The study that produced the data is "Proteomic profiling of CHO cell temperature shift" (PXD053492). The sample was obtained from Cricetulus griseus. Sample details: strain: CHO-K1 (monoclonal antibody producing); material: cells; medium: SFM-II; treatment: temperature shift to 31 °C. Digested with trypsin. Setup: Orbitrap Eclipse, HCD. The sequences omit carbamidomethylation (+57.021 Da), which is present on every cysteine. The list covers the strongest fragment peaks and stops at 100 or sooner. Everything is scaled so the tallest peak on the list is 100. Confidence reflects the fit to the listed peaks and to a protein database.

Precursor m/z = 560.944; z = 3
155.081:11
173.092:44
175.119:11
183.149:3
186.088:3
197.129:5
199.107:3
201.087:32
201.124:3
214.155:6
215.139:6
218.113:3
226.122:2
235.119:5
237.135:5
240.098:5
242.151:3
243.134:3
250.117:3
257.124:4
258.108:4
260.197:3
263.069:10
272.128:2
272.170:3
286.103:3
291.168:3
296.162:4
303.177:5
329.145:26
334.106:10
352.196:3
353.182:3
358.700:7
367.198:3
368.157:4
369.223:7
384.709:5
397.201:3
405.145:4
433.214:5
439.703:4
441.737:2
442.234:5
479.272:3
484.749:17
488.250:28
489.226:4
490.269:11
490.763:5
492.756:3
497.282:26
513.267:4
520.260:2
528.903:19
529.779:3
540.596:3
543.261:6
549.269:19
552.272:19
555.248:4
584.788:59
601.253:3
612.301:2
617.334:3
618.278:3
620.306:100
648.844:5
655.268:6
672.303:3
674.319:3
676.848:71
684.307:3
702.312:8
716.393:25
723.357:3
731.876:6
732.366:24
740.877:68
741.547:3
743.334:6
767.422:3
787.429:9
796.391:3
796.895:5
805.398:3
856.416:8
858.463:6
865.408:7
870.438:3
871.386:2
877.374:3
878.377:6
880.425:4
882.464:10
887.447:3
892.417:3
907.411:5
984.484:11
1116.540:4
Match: AEQLAAEAERDQPPR
ID confidence: firm
Mods: none; Chemical formula: C69H113N23O26; Matched intensity: 58%; Cleavages seen: 12 of 14; Species: Cricetulus griseus; Residues the ladder does not order: A8-E9, R10-D11
What each peak is: 175.119 y1, 272.170 y2, 369.223 y3, 497.282 y4, 384.709 y6(2+), 484.749 y8(2+), 549.269 y9(2+), 584.788 y10(2+), 620.306 y11(2+), 676.848 y12(2+), 740.877 y13(2+), 805.398 y14(2+), 201.087 b2, 329.145 b3, 513.267 b5, 352.196 y3-17, 479.272 y4-18, 880.425 y7-17, 731.876 y13-18(2+), 732.366 y13-17(2+), 796.391 y14-18(2+), 173.092 a2, 214.155 internal-QL-28, 240.098 internal-EQ-18, 242.151 internal-QL, 258.108 internal-EQ, 796.895 y14-18(2+) isotope